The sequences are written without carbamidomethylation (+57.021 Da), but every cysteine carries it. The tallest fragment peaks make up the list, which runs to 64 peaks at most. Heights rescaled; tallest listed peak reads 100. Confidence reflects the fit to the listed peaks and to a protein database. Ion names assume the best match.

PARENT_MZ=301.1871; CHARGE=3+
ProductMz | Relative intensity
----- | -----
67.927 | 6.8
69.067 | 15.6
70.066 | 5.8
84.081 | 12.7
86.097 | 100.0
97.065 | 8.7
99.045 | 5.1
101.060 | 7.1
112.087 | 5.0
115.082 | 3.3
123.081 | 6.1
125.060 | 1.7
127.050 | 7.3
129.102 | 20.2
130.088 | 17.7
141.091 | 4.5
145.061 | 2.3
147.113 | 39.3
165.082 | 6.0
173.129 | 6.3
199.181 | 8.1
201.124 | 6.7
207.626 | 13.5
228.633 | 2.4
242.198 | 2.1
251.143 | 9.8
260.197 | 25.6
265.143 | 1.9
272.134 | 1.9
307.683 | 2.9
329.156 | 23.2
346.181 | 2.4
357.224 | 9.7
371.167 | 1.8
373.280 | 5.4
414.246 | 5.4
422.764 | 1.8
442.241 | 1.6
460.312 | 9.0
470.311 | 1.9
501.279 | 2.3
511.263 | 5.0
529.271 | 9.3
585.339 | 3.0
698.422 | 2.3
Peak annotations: 147.113: y1 +K | 260.197: y2 +I | 373.280: y3 +I | 460.312: y4 +S | 422.764: y7++ +DRI | 329.156: b3 +GDR | 165.082: b3++ | 442.241: b4 +I | 529.271: b5 +S | 265.143: b5++ | 129.102: y1-H2O | 130.088: y1-NH3 | 511.263: b5-H2O | 145.061: a2 | 414.246: a4 | 501.279: a5 | 173.129: internal-IS-CO | 201.124: internal-IS | 272.134: internal-DR | 357.224: internal-RIS | 470.311: internal-RISI | 84.081: imm K-NH3 | 86.097: imm L/I | 112.087: imm R-NH3
Top hit: GDRISIIK
Certainty: 0.99
Modified residues: none; Monoisotopic mass: 900.5393 Da; Explained intensity: 73%; Protein: Vitellogenin-A1 (LOC108714181, A0A1L8GLM1); Location: 174-181; Taxon: Xenopus laevis; Neutral mass: 900.539 Da; Order not fixed by the main ion series: D2-R3

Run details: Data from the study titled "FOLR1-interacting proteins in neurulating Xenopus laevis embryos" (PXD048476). Sample species: Xenopus laevis. Proteins were digested with trypsin. Analysis was carried out on Q Exactive.